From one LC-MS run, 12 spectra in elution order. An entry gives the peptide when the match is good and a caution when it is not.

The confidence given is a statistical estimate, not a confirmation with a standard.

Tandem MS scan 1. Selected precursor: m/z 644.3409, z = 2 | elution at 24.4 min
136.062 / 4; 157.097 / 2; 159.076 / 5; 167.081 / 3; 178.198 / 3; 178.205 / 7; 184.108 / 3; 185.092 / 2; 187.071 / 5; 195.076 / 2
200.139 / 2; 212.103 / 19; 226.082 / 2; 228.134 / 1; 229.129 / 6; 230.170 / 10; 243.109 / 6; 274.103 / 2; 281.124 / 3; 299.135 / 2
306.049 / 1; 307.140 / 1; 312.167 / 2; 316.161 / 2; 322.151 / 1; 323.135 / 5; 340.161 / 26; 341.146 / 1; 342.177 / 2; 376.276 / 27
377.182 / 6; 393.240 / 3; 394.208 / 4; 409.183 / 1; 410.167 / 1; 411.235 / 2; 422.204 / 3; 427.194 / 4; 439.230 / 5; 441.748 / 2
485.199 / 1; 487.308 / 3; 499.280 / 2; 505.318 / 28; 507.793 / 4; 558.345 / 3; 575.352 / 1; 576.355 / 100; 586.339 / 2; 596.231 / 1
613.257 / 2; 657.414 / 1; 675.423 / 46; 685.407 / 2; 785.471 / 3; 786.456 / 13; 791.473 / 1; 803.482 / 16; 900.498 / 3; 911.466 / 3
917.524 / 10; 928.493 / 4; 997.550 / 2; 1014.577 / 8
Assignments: y1 at 376.276; y2 at 505.318; y3 at 576.355; y4 at 675.423; y5 at 803.482; y6 at 917.524; y7 at 1014.577; y7++ at 507.793; b2 at 187.071; b3 at 274.103; b5 at 485.199; b6 at 613.257; y2-H2O at 487.308; y3-H2O at 558.345; y4-H2O at 657.414; y5-H2O at 785.471; y5-NH3 at 786.456; y5-H2O++ at 393.240; y6-NH3 at 900.498; y7-NH3 at 997.550; y7-NH3++ at 499.280; b6-NH3 at 596.231; a2 at 159.076; int. SP-CO at 157.097; int. SP-H2O at 167.081; int. PN-CO at 184.108; int. SP at 185.092; int. QV-CO at 200.139; int. PN at 212.103; int. QV at 228.134; int. NQ at 243.109; int. SPN-H2O at 281.124; int. SPN at 299.135; int. PNQ at 340.161; int. NQV at 342.177; int. SPNQ at 427.194; int. PNQV at 439.230; whole tag at 230.170
Top hit: DASPNQVAEK[TMT6plex]
Estimated confidence: 99%
Close rivals: none in contention
Calculated mass: 1286.6669 Da
Precursor error: +0.2 ppm
Share of listed intensity explained: 84%
Taxon: Mus musculus
Neutral mass: 1286.667 Da

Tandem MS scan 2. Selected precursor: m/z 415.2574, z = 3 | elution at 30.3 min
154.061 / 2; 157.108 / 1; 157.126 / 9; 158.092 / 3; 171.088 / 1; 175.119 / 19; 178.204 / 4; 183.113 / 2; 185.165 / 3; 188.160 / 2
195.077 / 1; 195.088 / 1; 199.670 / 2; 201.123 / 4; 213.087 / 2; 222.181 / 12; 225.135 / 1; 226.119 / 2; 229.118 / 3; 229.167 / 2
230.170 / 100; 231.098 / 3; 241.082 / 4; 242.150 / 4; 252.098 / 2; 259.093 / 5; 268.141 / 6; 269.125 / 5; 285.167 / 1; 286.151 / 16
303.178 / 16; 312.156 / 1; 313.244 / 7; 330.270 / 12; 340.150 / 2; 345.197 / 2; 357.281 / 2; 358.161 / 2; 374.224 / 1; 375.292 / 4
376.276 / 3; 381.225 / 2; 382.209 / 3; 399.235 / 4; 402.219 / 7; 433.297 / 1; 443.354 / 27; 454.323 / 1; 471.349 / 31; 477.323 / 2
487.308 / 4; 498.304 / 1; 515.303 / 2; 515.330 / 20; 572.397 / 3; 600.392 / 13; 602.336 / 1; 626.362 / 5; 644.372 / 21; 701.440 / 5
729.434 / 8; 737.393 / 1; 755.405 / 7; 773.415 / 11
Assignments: y1 at 175.119; y2 at 303.178; y4 at 515.330; y5 at 644.372; y6 at 773.415; b2 at 471.349; b3 at 600.392; b4 at 729.434; y1-H2O at 157.108; y1-NH3 at 158.092; y2-H2O at 285.167; y2-NH3 at 286.151; y3-NH3 at 399.235; y4-NH3 at 498.304; y5-H2O at 626.362; y6-H2O at 755.405; b2-NH3 at 454.323; a1 at 330.270; a2 at 443.354; a3 at 572.397; a4 at 701.440; int. EV-CO at 201.123; int. EV at 229.118; int. EE-CO at 231.098; int. EE-H2O at 241.082; int. IQ at 242.150; int. EE at 259.093; int. EEV-H2O at 340.150; int. EEV at 358.161; whole tag at 230.170
Top hit: K[TMT6plex]IEEVIQR
Estimated confidence: 70%
Close rivals: [TMT6plex]-KIEEVIQR, probability 15%
The fragments leave the site open.
Taxon: Mus musculus
Neutral mass: 1242.750 Da

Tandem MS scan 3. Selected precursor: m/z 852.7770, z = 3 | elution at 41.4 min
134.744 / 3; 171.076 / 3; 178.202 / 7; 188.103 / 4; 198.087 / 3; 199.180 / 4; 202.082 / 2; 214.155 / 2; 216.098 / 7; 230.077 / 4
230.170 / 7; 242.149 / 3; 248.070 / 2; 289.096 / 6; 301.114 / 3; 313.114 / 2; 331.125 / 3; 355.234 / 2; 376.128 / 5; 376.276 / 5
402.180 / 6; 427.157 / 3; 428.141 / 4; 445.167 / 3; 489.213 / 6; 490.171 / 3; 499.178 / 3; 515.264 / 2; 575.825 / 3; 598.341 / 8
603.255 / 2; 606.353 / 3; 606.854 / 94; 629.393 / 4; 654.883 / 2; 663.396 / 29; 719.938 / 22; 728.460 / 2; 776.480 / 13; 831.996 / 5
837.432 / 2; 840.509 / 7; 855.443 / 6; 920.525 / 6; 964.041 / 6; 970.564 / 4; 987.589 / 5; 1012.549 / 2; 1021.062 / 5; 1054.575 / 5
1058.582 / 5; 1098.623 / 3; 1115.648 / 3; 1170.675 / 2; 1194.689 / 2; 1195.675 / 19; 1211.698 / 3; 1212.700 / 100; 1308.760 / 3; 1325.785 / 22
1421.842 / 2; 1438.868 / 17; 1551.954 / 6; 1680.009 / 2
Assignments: y1 at 376.276; y6 at 987.589; y7 at 1115.648; y8 at 1212.700; y8++ at 606.854; y9 at 1325.785; y9++ at 663.396; y10 at 1438.868; y10++ at 719.938; y11 at 1551.954; y11++ at 776.480; y12 at 1680.009; y12++ at 840.509; y13++ at 920.525; y14++ at 964.041; y15++ at 1021.062; b2 at 216.098; b4 at 445.167; y3-NH3 at 629.393; y4-NH3 at 728.460; y6-NH3 at 970.564; y7-NH3 at 1098.623; y8-NH3 at 1195.675; y8-NH3++ at 598.341; y9-NH3 at 1308.760; y9-NH3++ at 654.883; y10-NH3 at 1421.842; y12-NH3++ at 831.996; y15-NH3++ at 1012.549; b2-H2O at 198.087; b3-NH3 at 313.114; b4-H2O at 427.157; b4-NH3 at 428.141; b5-NH3 at 499.178; a2 at 188.103; int. NS at 202.082; int. QI-CO at 214.155; int. ND at 230.077; int. QI at 242.149; int. SC[Carbamidomethyl] at 248.070; int. C[Carbamidomethyl]Q at 289.096; int. NDA at 301.114; int. TND at 331.125; int. QII at 355.234; int. SC[Carbamidomethyl]Q at 376.128; int. C[Carbamidomethyl]QI at 402.180; int. SC[Carbamidomethyl]QI at 489.213; int. NSC[Carbamidomethyl]Q at 490.171; int. C[Carbamidomethyl]QII at 515.264; whole tag at 230.170
Top hit: NTNDANSC[Carbamidomethyl]QIIIPQNQVNRK[TMT6plex]
Estimated confidence: 98%
Close rivals: none in contention
Calculated mass: 2555.3077 Da
Precursor error: +0.6 ppm
Share of listed intensity explained: 91%
Neutral mass: 2555.309 Da

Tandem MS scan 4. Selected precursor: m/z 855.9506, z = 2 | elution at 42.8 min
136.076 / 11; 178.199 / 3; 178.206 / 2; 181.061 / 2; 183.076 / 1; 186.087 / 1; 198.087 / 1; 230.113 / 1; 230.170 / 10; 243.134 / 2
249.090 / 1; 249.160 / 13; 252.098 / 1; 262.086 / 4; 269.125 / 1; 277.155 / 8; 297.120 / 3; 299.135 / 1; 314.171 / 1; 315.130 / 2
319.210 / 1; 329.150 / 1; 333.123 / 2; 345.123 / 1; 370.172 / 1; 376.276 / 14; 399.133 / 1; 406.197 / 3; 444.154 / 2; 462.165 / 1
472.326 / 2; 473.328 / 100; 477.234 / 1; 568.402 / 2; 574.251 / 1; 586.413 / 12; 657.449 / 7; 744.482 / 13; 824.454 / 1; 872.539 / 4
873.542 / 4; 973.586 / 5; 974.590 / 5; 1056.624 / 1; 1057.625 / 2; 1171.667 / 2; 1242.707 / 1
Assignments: y1 at 376.276; y2 at 473.328; y3 at 586.413; y4 at 657.449; y5 at 744.482; y6 at 872.539; y7 at 973.586; b2 at 277.155; b3 at 406.197; b4 at 477.234; y3-H2O at 568.402; y8-CH4SO at 1056.624; b5-NH3 at 574.251; a2 at 249.160; int. AN at 186.087; int. TQ at 230.113; int. LE at 243.134; int. M[Oxidation]T at 249.090; int. NM[Oxidation] at 262.086; int. EAN-H2O at 297.120; int. LEA at 314.171; int. EAN at 315.130; int. ANM[Oxidation] at 333.123; int. EANM[Oxidation] at 462.165; imm. Y at 136.076; whole tag at 230.170; y6 isotope at 873.542; y7 isotope at 974.590
Top hit: YLEANM[Oxidation]TQSALPK[TMT6plex]
Estimated confidence: 99%
Close rivals: none in contention
Calculated mass: 1709.8861 Da
Precursor error: +0.3 ppm
Share of listed intensity explained: 89%
Taxon: Mus musculus
Neutral mass: 1709.887 Da

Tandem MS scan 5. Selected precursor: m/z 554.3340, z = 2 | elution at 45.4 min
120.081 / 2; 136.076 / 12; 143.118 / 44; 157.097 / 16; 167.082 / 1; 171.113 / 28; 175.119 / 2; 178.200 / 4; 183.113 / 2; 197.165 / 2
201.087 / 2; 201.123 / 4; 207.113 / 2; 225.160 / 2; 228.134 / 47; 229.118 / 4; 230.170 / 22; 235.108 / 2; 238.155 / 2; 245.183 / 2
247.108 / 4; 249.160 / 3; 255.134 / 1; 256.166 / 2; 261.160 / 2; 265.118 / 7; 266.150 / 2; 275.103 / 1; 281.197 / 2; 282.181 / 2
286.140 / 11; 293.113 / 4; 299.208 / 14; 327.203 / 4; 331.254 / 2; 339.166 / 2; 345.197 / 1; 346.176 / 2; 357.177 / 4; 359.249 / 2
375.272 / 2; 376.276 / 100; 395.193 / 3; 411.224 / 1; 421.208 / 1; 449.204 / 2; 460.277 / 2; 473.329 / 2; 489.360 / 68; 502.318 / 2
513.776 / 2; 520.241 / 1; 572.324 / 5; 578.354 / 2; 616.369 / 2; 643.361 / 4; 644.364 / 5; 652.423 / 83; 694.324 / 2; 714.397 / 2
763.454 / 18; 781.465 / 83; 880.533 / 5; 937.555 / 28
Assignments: y1 at 376.276; y2 at 489.360; y3 at 652.423; y4 at 781.465; y5 at 880.533; y6 at 937.555; b2 at 171.113; b3 at 228.134; b4 at 327.203; y1-NH3 at 359.249; y4-H2O at 763.454; y6-H2O++ at 460.277; a2 at 143.118; a4 at 299.208; int. VG at 157.097; int. VE-CO at 201.123; int. VE at 229.118; int. VGV at 256.166; int. EY-CO at 265.118; int. EY-H2O at 275.103; int. GVE at 286.140; int. EY at 293.113; int. GVEY at 449.204; imm. Y at 136.076; whole tag at 230.170
Top hit: AVGVEYIK[TMT6plex]
Estimated confidence: 99%
Close rivals: none in contention
Calculated mass: 1106.6539 Da
Precursor error: -0.4 ppm
Share of listed intensity explained: 88%
Taxon: Mus musculus
Neutral mass: 1106.653 Da

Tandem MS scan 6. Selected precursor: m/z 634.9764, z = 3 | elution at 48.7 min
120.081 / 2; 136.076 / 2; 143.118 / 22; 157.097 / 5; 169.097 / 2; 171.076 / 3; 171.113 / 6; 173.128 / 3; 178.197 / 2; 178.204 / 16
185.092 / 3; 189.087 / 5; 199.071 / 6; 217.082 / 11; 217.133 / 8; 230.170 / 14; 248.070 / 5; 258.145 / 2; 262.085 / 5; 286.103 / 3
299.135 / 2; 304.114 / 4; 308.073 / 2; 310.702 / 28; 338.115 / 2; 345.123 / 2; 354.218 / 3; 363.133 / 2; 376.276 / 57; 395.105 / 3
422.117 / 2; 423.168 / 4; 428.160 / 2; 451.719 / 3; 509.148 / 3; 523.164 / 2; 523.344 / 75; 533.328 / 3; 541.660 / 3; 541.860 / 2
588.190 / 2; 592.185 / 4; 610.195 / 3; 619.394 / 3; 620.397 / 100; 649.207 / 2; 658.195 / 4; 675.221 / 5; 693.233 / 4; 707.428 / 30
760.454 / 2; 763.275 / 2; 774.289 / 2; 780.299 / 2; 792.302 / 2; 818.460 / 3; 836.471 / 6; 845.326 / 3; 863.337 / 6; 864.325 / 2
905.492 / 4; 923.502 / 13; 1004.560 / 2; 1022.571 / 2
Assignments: y1 at 376.276; y2 at 523.344; y3 at 620.397; y3++ at 310.702; y4 at 707.428; y4++ at 354.218; y5 at 836.471; y6 at 923.502; y7 at 1022.571; b2 at 171.113; b3 at 258.145; b7 at 780.299; y5-H2O at 818.460; y6-H2O at 905.492; y7-H2O at 1004.560; b7-NH3 at 763.275; b8-H2O at 863.337; b8-NH3 at 864.325; a2 at 143.118; int. SP-CO at 157.097; int. SP at 185.092; int. SE-CO at 189.087; int. SE-H2O at 199.071; int. SE at 217.082; int. SC[Carbamidomethyl] at 248.070; int. M[Oxidation]N at 262.085; int. SES-H2O at 286.103; int. SES at 304.114; int. C[Carbamidomethyl]M[Oxidation] at 308.073; int. M[Oxidation]NT-H2O at 345.123; int. M[Oxidation]NT at 363.133; int. SC[Carbamidomethyl]M[Oxidation] at 395.105; int. C[Carbamidomethyl]M[Oxidation]N at 422.117; int. SC[Carbamidomethyl]M[Oxidation]N at 509.148; int. C[Carbamidomethyl]M[Oxidation]NT at 523.164; imm. F at 120.081; whole tag at 230.170
Top hit: GISC[Carbamidomethyl]M[Oxidation]NTTVSESPFK[TMT6plex]
Estimated confidence: 99%
Close rivals: none in contention
Calculated mass: 1901.9066 Da
Precursor error: +0.4 ppm
Share of listed intensity explained: 83%
Taxon: Mus musculus
Neutral mass: 1901.907 Da

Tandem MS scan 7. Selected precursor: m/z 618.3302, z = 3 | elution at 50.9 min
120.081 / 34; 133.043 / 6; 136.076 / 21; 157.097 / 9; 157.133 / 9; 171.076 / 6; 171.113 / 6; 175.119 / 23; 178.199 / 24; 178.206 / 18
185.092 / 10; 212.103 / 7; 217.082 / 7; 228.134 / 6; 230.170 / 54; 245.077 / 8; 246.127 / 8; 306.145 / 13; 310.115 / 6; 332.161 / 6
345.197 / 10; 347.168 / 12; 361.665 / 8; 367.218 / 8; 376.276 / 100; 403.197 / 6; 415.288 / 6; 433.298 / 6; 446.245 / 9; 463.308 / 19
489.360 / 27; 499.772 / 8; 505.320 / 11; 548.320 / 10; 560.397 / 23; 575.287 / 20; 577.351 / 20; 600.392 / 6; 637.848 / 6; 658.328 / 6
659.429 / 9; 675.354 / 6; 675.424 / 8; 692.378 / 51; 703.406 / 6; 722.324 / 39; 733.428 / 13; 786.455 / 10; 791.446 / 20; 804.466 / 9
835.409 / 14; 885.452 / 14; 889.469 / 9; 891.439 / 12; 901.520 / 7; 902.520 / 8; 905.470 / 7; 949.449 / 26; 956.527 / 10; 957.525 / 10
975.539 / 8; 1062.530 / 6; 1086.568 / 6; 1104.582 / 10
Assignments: y1 at 376.276; y2 at 463.308; y3 at 577.351; y4 at 692.378; y5 at 791.446; b2 at 446.245; b3 at 575.287; b4 at 722.324; b5 at 835.409; b6 at 949.449; b7 at 1062.530; y4-NH3 at 675.354; b4-CH4SO at 658.328; b6-CH4SO at 885.452; whole tag at 230.170
Top hit: [TMT6plex]-SEEM[Oxidation]LNIVN[Deamidated]NSK[TMT6plex]
Estimated confidence: 90%
Close rivals: none in contention
Calculated mass: 1851.9654 Da
Precursor error: +1.8 ppm
Share of listed intensity explained: 44%
Taxon: Mus musculus
Neutral mass: 1851.969 Da

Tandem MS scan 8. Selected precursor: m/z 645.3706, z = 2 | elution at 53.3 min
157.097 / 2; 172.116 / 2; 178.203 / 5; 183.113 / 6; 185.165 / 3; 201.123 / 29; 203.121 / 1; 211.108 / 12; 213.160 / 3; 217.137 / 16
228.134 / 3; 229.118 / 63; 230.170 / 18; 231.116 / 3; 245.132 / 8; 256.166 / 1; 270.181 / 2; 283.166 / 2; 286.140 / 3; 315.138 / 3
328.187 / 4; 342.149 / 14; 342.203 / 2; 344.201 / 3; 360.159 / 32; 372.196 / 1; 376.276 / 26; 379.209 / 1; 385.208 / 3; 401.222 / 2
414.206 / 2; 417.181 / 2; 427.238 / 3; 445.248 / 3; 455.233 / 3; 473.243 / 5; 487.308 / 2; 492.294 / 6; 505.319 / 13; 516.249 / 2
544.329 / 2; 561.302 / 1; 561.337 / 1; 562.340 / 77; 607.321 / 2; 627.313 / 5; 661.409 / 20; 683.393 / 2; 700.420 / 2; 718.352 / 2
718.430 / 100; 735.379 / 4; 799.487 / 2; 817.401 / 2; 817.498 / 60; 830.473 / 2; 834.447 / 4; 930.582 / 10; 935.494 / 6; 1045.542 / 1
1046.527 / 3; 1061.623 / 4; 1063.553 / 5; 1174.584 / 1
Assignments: y1 at 376.276; y2 at 505.319; y3 at 562.340; y4 at 661.409; y5 at 718.430; y6 at 817.498; y7 at 930.582; y8 at 1061.623; b2 at 229.118; b3 at 360.159; b4 at 473.243; y2-H2O at 487.308; y3-H2O at 544.329; y5-H2O at 700.420; y6-H2O at 799.487; b2-H2O at 211.108; b3-H2O at 342.149; b4-H2O at 455.233; a2 at 201.123; a4 at 445.248; int. VG at 157.097; int. IV-CO at 185.165; int. VM-CO at 203.121; int. IV at 213.160; int. MI-CO at 217.137; int. VM at 231.116; int. MI at 245.132; int. VGV at 256.166; int. IVG at 270.181; int. VGE at 286.140; int. VMI at 344.201; int. MIVG at 401.222; whole tag at 230.170
Top hit: EVMIVGVGEK[TMT6plex]
Estimated confidence: 99%
Close rivals: none in contention
Calculated mass: 1288.7264 Da
Precursor error: +0.2 ppm
Share of listed intensity explained: 86%
Taxon: Mus musculus
Neutral mass: 1288.727 Da

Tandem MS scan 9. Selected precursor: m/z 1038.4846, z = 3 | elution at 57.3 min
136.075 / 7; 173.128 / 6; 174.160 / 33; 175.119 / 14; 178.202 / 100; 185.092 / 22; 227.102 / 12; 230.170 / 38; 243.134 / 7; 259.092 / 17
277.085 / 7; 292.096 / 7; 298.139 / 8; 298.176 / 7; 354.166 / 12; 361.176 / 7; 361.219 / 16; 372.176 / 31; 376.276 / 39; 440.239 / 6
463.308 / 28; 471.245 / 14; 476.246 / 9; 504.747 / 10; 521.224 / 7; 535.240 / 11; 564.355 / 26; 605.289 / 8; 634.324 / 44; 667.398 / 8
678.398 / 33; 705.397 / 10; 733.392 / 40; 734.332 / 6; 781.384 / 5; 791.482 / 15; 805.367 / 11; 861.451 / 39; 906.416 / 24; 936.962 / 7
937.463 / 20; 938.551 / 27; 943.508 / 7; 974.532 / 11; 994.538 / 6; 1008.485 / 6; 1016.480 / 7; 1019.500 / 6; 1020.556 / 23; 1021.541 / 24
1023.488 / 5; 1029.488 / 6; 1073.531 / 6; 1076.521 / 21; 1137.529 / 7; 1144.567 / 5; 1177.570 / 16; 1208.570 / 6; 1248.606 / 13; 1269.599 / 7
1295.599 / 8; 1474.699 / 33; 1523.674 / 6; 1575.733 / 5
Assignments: y1 at 175.119; y3 at 361.219; y4 at 476.246; y5 at 605.289; y6 at 734.332; y7 at 805.367; y8 at 906.416; y9 at 1019.500; y10 at 1076.521; y11 at 1177.570; y12 at 1248.606; y14 at 1474.699; b4 at 634.324; b5 at 733.392; b6 at 861.451; b7 at 1008.485; b8 at 1137.529; b9 at 1208.570; b10 at 1295.599; b8-CH4SO at 1073.531; b9-CH4SO at 1144.567; a5 at 705.397; int. PEA at 298.139; whole tag at 230.170
Top hit: [TMT6plex]-STSEVQM[Oxidation]EASLDDPEATGLTAEEDSVR at M+1
Estimated confidence: 99%
Close rivals: none in contention
Calculated mass: 3111.4241 Da
Share of listed intensity explained: 38%
Taxon: Mus musculus
Neutral mass: 3112.432 Da (M+1 peak)

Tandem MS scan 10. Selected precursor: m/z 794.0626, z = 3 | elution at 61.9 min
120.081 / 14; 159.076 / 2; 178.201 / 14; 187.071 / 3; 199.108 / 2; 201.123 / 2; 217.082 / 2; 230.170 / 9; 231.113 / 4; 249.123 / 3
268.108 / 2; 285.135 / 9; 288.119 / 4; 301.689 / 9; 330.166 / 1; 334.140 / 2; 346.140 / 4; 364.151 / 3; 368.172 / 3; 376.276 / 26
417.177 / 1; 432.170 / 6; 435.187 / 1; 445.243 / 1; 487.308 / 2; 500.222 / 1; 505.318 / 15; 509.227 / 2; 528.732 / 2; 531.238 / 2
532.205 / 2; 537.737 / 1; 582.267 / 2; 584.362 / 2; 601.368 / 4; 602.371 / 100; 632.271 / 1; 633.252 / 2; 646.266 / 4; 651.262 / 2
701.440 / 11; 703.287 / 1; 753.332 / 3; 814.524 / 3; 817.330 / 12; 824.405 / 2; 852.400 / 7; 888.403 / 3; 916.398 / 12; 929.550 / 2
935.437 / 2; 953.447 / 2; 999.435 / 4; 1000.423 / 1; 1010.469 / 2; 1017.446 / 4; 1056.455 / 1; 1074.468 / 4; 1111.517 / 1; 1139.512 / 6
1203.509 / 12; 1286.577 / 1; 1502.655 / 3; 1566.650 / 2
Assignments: y1 at 376.276; y2 at 505.318; y3 at 602.371; y3++ at 301.689; y4 at 701.440; y5 at 814.524; y6 at 929.550; b2 at 285.135; b3 at 432.170; b4 at 531.238; b5 at 646.266; b6 at 703.287; b7 at 817.330; b8 at 916.398; b9 at 1017.446; b9++ at 509.227; b10 at 1074.468; b10++ at 537.737; b11 at 1203.509; b14 at 1566.650; y2-H2O at 487.308; y3-H2O at 584.362; b3-CH4SO at 368.172; b5-CH4SO at 582.267; b7-CH4SO at 753.332; b8-CH4SO at 852.400; b9-CH4SO at 953.447; b9-H2O at 999.435; b9-NH3 at 1000.423; b9-H2O++ at 500.222; b10-CH4SO at 1010.469; b10-H2O at 1056.455; b10-H2O++ at 528.732; b11-CH4SO at 1139.512; b12-CH4SO at 1286.577; b14-CH4SO at 1502.655; a8 at 888.403; int. TG at 159.076; int. GE at 187.071; int. VT at 201.123; int. TD at 217.082; int. FT-H2O at 231.113; int. FT at 249.123; int. TGE at 288.119; int. TDL at 330.166; int. GEF at 334.140; int. FTD-H2O at 346.140; int. FTD at 364.151; int. TGEF at 435.187; imm. F at 120.081; whole tag at 230.170
Top hit: FHM[Oxidation]VDGNVTGEFTDLVPEK[TMT6plex]
Estimated confidence: 99%
Close rivals: none in contention
Calculated mass: 2379.1620 Da
Precursor error: +1.7 ppm
Share of listed intensity explained: 90%
Taxon: Mus musculus
Neutral mass: 2379.166 Da

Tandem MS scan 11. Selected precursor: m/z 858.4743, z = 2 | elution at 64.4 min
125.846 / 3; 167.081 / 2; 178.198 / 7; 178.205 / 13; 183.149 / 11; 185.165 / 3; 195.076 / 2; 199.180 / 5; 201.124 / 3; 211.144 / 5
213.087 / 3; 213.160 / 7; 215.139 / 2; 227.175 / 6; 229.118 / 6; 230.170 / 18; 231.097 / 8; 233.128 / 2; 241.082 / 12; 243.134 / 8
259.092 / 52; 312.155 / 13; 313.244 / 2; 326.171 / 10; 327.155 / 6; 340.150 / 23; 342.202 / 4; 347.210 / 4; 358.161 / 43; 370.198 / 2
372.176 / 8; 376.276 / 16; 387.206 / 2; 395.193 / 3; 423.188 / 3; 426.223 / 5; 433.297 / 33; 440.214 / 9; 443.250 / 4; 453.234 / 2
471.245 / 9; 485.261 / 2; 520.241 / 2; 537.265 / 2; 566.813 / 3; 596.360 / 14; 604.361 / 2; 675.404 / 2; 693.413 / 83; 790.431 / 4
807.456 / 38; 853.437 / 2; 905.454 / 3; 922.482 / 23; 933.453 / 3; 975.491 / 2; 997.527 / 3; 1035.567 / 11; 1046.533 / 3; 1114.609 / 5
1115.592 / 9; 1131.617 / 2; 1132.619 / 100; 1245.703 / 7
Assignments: y1 at 376.276; y2 at 433.297; y3 at 596.360; y4 at 693.413; y5 at 807.456; y6 at 922.482; y7 at 1035.567; y8 at 1132.619; y8++ at 566.813; y9 at 1245.703; b2 at 259.092; b3 at 358.161; b4 at 471.245; y4-H2O at 675.404; y5-NH3 at 790.431; y6-NH3 at 905.454; y8-H2O at 1114.609; y8-NH3 at 1115.592; b2-H2O at 241.082; b3-H2O at 340.150; b4-H2O at 453.234; a2 at 231.097; a4 at 443.250; int. LP-CO at 183.149; int. VL-CO at 185.165; int. LL-CO at 199.180; int. EV-CO at 201.124; int. LP at 211.144; int. VL at 213.160; int. LL at 227.175; int. EV at 229.118; int. PLD at 326.171; int. EVL at 342.202; int. PLDN at 440.214; int. PLDNP at 537.265; whole tag at 230.170
Top hit: EEVLLPLDNPYGK[TMT6plex]
Estimated confidence: 99%
Close rivals: none in contention
Calculated mass: 1714.9344 Da
Precursor error: -0.2 ppm
Share of listed intensity explained: 84%
Taxon: Mus musculus
Neutral mass: 1714.934 Da

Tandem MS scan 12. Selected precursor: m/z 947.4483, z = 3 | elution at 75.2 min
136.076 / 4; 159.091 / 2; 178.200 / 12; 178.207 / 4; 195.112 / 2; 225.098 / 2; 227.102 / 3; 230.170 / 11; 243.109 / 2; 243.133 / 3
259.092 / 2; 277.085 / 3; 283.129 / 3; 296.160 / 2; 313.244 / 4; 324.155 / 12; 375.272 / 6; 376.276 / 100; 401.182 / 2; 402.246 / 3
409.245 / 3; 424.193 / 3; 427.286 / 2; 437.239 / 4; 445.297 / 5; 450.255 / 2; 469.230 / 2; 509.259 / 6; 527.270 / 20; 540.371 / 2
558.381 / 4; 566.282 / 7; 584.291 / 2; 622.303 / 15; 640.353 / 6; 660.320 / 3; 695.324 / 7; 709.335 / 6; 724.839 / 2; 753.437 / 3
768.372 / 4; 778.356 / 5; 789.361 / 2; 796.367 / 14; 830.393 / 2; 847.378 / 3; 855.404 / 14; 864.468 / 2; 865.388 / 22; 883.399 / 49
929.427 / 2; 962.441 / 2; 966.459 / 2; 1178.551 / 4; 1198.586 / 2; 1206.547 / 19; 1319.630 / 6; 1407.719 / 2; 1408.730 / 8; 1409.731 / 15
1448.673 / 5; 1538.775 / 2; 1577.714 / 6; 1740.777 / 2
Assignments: y1 at 376.276; y2 at 527.270; y3 at 640.353; y4 at 753.437; b2 at 450.255; b4 at 622.303; b5 at 709.335; b6 at 796.367; b7 at 883.399; b10 at 1206.547; b11 at 1319.630; b12 at 1448.673; b13 at 1577.714; b14 at 1740.777; y2-H2O at 509.259; y5-H2O at 864.468; b6-H2O at 778.356; b7-H2O at 865.388; b8-H2O at 962.441; a6 at 768.372; a7 at 855.404; a10 at 1178.551; int. PP at 195.112; int. PE at 227.102; int. EI at 243.133; int. EE at 259.092; int. M[Oxidation]E at 277.085; int. PPE at 324.155; int. PPEI at 437.239; int. PEIE at 469.230; int. PPEIE at 566.282; int. PPEIEE at 695.324; imm. Y at 136.076; whole tag at 230.170
Top hit: [TMT6plex]-GYGDSSSPPEIEEYAM[Oxidation]ELLC[Trioxidation]K[TMT6plex]
Estimated confidence: 90%
Close rivals: none in contention
Calculated mass: 2839.3185 Da
Precursor error: +1.6 ppm
Share of listed intensity explained: 78%
Taxon: Mus musculus
Neutral mass: 2839.323 Da

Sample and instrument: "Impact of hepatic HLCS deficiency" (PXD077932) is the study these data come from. The material is from Mus musculus. Enzymatic digestion was performed using trypsin. Fragmentation by HCD; spectra measured on Orbitrap Fusion Lumos.